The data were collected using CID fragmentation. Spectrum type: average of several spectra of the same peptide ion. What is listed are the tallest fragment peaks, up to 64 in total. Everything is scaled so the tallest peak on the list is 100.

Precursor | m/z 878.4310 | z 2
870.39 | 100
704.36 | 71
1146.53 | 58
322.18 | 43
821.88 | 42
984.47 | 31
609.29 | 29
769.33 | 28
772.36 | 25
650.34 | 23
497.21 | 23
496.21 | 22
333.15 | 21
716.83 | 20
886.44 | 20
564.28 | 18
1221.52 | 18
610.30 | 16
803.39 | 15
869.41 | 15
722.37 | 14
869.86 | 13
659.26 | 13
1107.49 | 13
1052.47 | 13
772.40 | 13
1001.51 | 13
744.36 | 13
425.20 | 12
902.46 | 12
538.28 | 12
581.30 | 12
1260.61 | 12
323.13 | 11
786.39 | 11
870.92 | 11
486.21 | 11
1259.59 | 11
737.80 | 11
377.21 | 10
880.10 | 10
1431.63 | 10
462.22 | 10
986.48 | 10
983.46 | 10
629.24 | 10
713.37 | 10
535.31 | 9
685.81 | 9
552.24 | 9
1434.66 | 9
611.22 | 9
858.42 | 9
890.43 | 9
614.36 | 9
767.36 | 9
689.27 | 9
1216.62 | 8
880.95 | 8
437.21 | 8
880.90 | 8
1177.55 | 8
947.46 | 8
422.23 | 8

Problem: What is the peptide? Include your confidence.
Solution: IPNPIDESADPVADFR
Probability correct: 0.99

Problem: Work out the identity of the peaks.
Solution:
y2: 322.18
b4: 422.23
y3: 437.21
b5: 535.31
b6: 650.34
y6: 704.36
y15^2: 821.88
p-18^2: 869.41
y8: 890.43
b10: 1052.47
y11: 1221.52
y13: 1431.63
b14: 1434.66

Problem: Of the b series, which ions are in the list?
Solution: b4, b5, b6, b10 and b14.

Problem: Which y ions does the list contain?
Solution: y2, y3, y6, y8, y11, y13 and y15.

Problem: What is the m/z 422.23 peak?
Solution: At m/z 422.23 the ion is b4, which denotes the first 4 residues (IPNP), charge 1+.